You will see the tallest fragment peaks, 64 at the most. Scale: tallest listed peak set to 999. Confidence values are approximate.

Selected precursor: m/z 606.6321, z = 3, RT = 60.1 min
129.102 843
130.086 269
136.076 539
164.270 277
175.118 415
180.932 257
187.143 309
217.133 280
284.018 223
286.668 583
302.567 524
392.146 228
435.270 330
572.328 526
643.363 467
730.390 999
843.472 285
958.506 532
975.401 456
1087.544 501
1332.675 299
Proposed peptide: KDDQPFEDLSAHFLR (almost certain)
Mods: none | Monoisotopic mass: 1816.8744 Da | Precursor error: +0.0 ppm | Share of listed intensity explained: 58% | Protein: FACT complex subunit (ASPBRDRAFT_195684, A0A1L9UN96) | Residues: 594-608 | Precursor neutral mass: 1816.874 Da | Residues whose order the peaks leave open: K1-F6, F13-L14
Explained peaks: 175.118 = y1 +R | 435.270 = y3 +FL | 572.328 = y4 +H | 286.668 = y4^2 | 643.363 = y5 +A | 730.390 = y6 +S | 843.472 = y7 +L | 958.506 = y8 +D | 1087.544 = y9 +E | 975.401 = b8 | 392.146 = internal FED

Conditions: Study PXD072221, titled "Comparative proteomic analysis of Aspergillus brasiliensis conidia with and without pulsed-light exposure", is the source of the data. The sample derives from Aspergillus brasiliensis CBS 101740. Sample details: strain: CBS 101740; material: conidia; treatment: untreated control; dose: 0 J/cm2. Cleavage enzyme: trypsin. The mass spectrometer was Q Exactive HF.